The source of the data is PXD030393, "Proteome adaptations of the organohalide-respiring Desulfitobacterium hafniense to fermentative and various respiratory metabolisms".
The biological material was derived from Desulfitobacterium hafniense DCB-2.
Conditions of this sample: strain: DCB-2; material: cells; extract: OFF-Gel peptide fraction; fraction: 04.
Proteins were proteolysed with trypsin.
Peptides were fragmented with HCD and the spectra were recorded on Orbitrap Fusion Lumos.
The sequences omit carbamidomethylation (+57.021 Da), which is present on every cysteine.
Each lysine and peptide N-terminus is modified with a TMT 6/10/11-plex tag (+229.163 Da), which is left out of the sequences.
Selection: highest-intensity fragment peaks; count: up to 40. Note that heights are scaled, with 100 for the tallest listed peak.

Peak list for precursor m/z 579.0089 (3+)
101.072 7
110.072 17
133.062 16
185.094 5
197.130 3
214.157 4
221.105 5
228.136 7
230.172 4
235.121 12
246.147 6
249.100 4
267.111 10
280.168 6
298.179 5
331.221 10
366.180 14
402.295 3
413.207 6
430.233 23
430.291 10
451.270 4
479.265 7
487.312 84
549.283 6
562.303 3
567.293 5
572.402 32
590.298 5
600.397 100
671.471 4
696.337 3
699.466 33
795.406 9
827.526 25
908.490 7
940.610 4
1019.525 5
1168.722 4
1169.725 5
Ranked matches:
- TVGIVQIVEHPSLN	99%
Mods: only the fixed ones
Precursor mass error: +9.8 ppm
Matched intensity: 95%
Cleavages seen: 12 of 13
Organism: Desulfitobacterium hafniense
Stretches of unproven order: P11-S12
Peak annotations:
y1+ 133.062
y2+ 246.147
y4+ 430.233
y5+ 567.293
y6+ 696.337
y7+ 795.406
y8+ 908.490
b1+ 331.221
b2+ 430.291
b3+ 487.312
b4+ 600.397
b5+ 699.466
b6+ 827.526
b7+ 940.610
b9+ 1168.722
y2-H2O+ 228.136
y4-NH3+ 413.207
y5-H2O+ 549.283
y9-NH3+ 1019.525
a2+ 402.295
a4+ 572.402
a5+ 671.471
internal PS 185.094
internal HP 235.121
internal EH-H2O 249.100
internal EH 267.111
internal PSL-H2O 280.168
internal PSL 298.179
internal VEH 366.180
internal IVEH 479.265
Q immonium 101.072
H immonium 110.072
tag ion 230.172
b9+ iso1 1169.725